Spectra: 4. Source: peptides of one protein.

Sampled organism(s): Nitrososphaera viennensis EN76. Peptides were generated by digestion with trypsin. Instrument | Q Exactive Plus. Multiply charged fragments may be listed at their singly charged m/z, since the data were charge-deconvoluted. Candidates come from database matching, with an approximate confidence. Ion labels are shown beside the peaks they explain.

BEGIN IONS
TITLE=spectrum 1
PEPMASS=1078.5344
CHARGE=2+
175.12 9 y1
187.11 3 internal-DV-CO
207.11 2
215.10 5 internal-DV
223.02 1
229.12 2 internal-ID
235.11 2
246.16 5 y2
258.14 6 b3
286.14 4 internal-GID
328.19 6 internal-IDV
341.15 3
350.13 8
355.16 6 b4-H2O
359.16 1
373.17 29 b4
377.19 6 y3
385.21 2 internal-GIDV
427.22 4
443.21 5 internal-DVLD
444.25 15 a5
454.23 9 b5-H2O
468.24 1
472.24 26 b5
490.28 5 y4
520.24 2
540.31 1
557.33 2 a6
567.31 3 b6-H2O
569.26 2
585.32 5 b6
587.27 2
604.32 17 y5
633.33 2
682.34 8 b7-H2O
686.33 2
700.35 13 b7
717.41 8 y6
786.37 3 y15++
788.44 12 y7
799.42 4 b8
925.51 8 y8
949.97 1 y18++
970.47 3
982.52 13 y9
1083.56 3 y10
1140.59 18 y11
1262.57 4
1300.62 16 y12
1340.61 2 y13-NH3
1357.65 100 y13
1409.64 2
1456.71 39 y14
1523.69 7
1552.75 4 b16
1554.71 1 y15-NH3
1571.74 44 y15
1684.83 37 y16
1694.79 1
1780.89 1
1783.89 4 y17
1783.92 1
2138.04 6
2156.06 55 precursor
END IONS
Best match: SGIDVLDVGC[Carbamidomethyl]GTGHAINLMAR (confidence 99%)

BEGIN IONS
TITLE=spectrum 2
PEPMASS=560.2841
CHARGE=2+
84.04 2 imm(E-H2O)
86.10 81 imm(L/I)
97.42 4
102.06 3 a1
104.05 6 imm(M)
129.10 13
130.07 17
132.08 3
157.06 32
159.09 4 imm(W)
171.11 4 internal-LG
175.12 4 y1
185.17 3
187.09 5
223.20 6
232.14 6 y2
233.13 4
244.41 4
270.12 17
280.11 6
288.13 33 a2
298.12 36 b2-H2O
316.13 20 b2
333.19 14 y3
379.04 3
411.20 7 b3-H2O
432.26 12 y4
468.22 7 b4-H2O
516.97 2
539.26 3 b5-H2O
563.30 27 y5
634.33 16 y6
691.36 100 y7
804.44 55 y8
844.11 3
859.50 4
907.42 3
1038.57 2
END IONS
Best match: EWLGAMVTGR (confidence 99%)

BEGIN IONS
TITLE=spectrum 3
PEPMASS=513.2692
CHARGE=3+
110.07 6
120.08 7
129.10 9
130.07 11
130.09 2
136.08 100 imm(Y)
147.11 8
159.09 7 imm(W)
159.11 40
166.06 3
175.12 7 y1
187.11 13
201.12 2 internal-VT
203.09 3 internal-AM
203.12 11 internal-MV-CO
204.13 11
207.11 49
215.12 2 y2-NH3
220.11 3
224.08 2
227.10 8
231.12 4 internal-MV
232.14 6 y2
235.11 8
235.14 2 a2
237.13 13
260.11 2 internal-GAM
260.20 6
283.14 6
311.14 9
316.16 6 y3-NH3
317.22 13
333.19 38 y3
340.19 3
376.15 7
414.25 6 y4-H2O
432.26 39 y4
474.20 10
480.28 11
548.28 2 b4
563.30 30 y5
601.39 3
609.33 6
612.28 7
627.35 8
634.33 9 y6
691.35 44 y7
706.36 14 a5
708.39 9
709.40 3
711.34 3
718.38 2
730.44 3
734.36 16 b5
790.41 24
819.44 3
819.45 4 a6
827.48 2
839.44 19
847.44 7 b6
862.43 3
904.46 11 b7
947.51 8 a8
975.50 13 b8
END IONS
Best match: YVREWLGAMVTGR (confidence 99%)

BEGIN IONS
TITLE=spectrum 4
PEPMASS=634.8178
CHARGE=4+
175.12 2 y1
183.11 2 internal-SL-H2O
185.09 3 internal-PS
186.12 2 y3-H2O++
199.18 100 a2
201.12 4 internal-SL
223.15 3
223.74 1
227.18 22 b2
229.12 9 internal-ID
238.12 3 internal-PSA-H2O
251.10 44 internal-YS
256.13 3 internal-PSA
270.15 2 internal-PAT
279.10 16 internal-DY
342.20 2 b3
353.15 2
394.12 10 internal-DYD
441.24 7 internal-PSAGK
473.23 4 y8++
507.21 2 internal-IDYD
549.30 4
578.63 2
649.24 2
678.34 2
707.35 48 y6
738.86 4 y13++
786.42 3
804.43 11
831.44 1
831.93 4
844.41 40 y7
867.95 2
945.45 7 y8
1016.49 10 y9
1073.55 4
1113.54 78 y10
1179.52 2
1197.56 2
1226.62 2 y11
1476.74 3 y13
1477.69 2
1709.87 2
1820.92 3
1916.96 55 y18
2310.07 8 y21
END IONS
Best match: IIDYDPSAGKYSLPATHASC[Carbamidomethyl]LTR (confidence 99%)

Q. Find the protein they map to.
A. Methyltransferase type 11 (NVIE_003180, A0A060HFZ6).

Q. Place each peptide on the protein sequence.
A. YVREWLGAMVTGR (59-71), EWLGAMVTGR (62-71), IIDYDPSAGKYSLPATHASCLTR (72-94), SGIDVLDVGCGTGHAINLMAR (168-188).

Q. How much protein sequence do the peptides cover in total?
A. The coverage comes to 57 of 355 residues, or 16%.